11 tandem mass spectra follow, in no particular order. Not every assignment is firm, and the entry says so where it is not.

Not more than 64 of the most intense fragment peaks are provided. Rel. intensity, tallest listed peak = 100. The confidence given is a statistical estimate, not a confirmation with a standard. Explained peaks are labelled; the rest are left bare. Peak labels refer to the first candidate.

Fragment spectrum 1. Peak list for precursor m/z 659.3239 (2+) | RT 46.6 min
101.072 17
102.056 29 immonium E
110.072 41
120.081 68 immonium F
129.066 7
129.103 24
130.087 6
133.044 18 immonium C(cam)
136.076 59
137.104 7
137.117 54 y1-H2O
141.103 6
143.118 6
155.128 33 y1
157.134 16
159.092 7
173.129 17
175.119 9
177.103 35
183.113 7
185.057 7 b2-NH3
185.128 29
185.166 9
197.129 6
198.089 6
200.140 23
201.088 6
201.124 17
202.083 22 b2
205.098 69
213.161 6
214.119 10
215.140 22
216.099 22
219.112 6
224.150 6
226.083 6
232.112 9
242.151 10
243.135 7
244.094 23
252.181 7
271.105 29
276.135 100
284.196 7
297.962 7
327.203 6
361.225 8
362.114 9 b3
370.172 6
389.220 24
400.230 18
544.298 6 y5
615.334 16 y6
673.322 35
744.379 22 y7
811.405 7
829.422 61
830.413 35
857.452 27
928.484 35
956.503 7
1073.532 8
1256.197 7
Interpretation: SNC(cam)VLEAFGNAK(+8) (confidence 0.95)

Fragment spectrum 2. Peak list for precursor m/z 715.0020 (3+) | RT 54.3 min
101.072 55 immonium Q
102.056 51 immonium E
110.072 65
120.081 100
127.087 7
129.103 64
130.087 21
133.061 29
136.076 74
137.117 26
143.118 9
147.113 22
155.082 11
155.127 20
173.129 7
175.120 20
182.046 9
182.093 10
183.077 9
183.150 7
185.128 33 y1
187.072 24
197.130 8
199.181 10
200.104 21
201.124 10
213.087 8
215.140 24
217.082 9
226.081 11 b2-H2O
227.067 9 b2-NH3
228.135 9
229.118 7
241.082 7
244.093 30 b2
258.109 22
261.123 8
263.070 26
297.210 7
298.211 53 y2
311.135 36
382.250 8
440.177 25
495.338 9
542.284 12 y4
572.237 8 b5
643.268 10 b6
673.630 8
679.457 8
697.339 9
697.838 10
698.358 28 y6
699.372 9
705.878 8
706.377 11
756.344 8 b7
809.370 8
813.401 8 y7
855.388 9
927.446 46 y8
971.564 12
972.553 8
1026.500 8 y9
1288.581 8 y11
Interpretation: DQQEAALVDM(ox)VNDGVEDLR(+10) (confidence 0.99)

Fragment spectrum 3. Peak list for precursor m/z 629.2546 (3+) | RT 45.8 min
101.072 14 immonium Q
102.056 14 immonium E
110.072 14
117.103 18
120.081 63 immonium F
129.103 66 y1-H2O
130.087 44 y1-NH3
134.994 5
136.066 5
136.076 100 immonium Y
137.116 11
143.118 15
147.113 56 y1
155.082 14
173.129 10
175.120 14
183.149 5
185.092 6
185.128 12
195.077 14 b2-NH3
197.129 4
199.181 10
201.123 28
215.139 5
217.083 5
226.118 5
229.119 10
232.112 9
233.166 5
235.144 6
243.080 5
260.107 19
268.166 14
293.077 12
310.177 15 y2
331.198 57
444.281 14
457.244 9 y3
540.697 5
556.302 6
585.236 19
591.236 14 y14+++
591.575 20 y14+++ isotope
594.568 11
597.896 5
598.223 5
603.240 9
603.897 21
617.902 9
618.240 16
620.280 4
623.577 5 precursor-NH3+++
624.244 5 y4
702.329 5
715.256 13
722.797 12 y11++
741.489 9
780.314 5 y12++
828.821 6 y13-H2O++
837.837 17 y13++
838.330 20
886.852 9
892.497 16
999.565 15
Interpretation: NPDDITQEEYGEFYK with a calcium ion in place of two protons (+37.947 Da) (unlocalised) (confidence 0.90)

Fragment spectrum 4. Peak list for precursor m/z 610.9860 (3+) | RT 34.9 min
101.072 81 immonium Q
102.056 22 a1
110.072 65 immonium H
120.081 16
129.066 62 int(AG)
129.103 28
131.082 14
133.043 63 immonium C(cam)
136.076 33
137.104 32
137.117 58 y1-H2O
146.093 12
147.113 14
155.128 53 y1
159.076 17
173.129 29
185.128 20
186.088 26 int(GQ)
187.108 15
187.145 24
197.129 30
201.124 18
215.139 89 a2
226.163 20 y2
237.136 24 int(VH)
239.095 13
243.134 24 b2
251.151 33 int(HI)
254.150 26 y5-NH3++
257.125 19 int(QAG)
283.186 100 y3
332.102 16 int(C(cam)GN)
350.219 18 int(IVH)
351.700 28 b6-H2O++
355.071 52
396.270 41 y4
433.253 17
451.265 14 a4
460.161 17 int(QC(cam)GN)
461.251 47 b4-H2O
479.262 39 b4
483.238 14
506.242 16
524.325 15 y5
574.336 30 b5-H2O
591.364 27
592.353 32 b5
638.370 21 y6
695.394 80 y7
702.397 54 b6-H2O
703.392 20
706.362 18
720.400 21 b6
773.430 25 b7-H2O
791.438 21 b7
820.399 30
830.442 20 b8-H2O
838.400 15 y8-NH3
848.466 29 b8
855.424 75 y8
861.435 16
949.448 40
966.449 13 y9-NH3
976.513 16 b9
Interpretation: EIVHIQAGQC(cam)GNQIGAK(+8) (confidence 0.50); EIVHLQAGQC(cam)GNQIGAK(+8) (confidence 0.50)
The I/L forms fit the peaks equally well.

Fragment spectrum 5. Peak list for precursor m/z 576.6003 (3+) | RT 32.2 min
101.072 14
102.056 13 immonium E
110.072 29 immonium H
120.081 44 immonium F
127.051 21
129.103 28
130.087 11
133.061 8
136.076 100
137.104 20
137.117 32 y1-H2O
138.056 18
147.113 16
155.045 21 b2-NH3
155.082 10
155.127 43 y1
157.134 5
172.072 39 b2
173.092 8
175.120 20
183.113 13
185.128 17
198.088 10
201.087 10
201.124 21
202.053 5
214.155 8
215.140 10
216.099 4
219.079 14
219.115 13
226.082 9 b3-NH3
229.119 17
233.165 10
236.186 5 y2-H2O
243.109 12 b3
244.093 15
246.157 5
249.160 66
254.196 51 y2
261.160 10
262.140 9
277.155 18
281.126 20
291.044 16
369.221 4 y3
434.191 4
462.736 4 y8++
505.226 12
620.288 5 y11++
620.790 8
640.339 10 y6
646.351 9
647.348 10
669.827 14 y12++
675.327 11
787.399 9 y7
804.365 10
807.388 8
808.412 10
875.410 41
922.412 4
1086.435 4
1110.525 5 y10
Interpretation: GNAM(ox)VEEGHFAAEDVK(+8) (confidence 0.99)

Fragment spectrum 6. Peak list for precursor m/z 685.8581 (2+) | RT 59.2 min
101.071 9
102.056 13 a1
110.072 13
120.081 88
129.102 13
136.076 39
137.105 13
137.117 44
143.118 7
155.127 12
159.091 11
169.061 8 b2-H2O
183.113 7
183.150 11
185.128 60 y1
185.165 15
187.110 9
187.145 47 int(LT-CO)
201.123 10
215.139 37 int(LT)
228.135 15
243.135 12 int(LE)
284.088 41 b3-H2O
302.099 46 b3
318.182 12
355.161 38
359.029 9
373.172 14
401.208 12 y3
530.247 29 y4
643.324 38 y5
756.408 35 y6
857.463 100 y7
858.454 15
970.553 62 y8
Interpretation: EGDVLTLLESER(+10) (confidence 0.99)

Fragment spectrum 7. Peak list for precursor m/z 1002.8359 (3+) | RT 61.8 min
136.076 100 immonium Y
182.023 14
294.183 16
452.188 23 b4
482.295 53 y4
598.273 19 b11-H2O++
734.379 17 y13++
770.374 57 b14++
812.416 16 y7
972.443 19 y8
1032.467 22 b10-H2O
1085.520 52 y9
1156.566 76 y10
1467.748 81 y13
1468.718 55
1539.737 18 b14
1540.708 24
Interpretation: ADHQPLTEASYVNLPTIALC(cam)NTDSPLR(+10) (confidence 0.90)

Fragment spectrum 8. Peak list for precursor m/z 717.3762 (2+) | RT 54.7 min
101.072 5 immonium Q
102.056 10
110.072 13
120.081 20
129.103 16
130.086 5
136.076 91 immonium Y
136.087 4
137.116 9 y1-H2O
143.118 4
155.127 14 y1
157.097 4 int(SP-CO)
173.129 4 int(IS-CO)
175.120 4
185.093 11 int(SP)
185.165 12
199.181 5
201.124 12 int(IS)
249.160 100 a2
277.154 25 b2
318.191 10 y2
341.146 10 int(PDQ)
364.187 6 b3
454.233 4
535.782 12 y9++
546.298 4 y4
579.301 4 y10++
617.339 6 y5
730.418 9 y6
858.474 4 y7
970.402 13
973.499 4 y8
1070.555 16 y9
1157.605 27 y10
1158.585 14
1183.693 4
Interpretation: YISPDQLADLYK(+8) (confidence 0.99)

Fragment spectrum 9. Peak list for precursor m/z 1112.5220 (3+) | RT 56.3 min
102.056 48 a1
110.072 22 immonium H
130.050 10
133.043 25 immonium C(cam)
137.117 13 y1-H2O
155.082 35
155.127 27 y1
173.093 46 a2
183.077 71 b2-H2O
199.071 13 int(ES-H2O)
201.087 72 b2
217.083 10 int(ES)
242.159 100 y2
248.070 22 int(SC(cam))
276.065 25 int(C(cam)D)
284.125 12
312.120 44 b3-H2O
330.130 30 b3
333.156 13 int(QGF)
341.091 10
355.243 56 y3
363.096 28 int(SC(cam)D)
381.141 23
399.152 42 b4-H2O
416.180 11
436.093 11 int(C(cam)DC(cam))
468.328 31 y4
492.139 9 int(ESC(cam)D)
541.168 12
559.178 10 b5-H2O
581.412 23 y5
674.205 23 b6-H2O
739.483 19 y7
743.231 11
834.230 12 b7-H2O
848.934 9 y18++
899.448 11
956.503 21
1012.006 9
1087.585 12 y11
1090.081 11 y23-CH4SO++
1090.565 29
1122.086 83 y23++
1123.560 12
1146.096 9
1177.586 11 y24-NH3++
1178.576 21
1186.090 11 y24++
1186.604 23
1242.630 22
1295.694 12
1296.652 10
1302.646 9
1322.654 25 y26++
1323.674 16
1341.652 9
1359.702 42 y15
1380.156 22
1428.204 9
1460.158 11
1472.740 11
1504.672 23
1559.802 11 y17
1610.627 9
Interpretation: EAESC(cam)DC(cam)LQGFQLTHSLGGGTGSGM(ox)GTLLISK(+8) (confidence 0.75); EAESC(cam)DC(cam)LQGFQLTHSLGGGTGSGM(ox)GTLLLSK(+8) (confidence 0.25)
The I/L forms fit the peaks equally well.

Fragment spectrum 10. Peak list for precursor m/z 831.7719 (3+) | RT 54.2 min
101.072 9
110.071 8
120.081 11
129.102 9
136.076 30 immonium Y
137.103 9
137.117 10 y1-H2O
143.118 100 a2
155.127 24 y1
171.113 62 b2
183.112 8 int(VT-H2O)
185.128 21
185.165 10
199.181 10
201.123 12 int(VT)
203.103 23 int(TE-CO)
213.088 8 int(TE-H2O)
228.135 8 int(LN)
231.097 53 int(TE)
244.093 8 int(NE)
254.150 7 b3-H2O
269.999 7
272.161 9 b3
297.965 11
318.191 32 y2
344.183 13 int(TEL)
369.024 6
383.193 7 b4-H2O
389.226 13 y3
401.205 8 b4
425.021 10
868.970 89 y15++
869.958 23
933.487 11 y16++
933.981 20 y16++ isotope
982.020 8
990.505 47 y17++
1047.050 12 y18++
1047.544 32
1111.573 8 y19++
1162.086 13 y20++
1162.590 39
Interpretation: AVTELNEPLSNEDR(+10)NLLSVAYK(+8) (confidence 0.90)

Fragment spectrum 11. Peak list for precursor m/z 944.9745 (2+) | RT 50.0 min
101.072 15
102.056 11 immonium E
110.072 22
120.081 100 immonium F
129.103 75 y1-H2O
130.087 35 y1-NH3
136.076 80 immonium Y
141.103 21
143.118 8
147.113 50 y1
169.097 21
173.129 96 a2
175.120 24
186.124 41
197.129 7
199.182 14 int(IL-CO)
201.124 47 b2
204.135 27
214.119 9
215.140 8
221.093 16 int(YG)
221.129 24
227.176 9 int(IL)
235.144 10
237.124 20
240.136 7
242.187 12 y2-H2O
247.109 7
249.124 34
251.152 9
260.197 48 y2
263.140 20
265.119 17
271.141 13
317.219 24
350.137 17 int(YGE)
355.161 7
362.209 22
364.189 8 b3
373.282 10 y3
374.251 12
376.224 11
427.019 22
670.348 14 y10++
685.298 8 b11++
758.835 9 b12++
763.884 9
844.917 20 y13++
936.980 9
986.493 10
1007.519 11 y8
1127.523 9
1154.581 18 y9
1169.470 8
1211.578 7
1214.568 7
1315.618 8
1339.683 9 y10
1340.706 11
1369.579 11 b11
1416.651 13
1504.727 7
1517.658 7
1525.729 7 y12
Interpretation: SIYGEK(cam)FEDENFILK (confidence 0.70); something unlisted (confidence 0.30)

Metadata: Conditions of this sample: organism: Homo sapiens; hepatitis C virus; strain: Huh7.5; material: cell lysate streptavidin pull-down; extract: biotinylated proteins, streptavidin enrichment, in-gel trypsin digest. Enzyme: trypsin. Which instrument and fragmentation? Q Exactive and HCD.